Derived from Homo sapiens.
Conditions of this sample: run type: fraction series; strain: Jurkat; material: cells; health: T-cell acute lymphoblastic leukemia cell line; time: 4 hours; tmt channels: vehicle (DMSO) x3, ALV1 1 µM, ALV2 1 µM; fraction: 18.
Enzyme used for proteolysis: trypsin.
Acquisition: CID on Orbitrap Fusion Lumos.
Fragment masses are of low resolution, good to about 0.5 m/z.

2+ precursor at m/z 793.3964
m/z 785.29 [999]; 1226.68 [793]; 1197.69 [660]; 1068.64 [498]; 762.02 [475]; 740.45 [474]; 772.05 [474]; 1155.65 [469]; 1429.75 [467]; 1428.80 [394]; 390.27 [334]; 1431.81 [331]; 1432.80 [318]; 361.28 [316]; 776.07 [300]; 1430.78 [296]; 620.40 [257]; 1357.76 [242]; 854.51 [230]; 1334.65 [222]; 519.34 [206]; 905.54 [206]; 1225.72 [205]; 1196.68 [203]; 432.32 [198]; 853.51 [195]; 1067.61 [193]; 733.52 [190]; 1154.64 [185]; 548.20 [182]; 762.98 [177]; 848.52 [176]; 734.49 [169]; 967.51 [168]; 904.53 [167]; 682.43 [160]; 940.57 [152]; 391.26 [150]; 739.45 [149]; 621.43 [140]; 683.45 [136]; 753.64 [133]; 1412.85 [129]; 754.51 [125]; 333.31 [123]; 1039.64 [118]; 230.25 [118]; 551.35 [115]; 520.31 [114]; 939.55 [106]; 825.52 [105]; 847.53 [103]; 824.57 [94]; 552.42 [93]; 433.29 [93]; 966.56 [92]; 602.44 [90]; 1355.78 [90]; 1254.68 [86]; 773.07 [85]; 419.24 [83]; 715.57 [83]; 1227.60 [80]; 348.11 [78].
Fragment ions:
y4+	390.27
y6+ +YE	682.43
y7+ +G	739.45
y8+ +N	853.51
y9+ +I	966.56
y11+ +ST	1154.64
y12+ +A	1225.72
b1+ +[+229.1629]-M	361.28
b2+ +A	432.32
b4+ +ST	620.40
b5+ +I	733.52
b6+ +N	847.53
b7+ +G	904.53
b9+ +YE	1196.68
b4-H2O+	602.44
a8+	1039.64
a1+ or y3+	333.31
y5+ or b3+	519.34
y10+ or b8+	1067.61
p-NH3++	785.29
b4+ isotope	621.43
Peptide candidates:
#1 [+229.1629]-MASTINGYEGTGR	0.99
PTMs: a TMT 6/10/11-plex tag on the N-terminus; Molecular formula: C63[13C]4H109N18[15N]O23S; Monoisotopic mass: 1584.7769 Da; Cleavages seen: 7 of 12; Source protein: RNA cytidine acetyltransferase (NAT10, Q9H0A0); Peptide ends: one end was not made by the enzyme; Order not fixed by the main ion series: S3-T4, Y8-E9, G10-R13